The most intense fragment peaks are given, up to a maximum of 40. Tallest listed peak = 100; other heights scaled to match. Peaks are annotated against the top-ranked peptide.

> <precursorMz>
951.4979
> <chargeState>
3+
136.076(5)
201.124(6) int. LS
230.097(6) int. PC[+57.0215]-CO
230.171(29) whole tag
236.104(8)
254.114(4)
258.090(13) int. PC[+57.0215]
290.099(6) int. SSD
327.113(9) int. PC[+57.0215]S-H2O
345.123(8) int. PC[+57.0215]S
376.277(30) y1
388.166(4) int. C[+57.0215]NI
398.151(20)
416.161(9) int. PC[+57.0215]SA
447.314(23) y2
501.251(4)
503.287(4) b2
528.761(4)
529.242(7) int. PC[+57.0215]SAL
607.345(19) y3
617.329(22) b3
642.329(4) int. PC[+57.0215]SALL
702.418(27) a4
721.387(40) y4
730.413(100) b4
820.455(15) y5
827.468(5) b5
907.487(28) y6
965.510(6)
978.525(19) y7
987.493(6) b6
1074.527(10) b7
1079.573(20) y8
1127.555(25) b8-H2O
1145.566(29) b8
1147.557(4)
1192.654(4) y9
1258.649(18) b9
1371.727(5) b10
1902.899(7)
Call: [+229.1629]-LC[+57.0215]NIPC[+57.0215]SALLSSDITASVNC[+57.0215]AK[+229.1629] - 99%
Elemental formula: C114[13C]8H208N30[15N]2O39S3
Theoretical neutral mass: 2851.4648 Da
Matched intensity: 90%
Protein's organism: Gallus gallus
Measured neutral mass: 2851.472 Da
Cleavage: one end was not made by the enzyme

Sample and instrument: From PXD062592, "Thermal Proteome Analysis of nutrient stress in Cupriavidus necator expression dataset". Sample species: Cupriavidus necator H16. Conditions of this sample: strain: H16; material: cells. Proteins were subjected to digestion with trypsin. Analysis was carried out on Q Exactive. Multiply charged fragments may be listed at their singly charged m/z, since the data were charge-deconvoluted.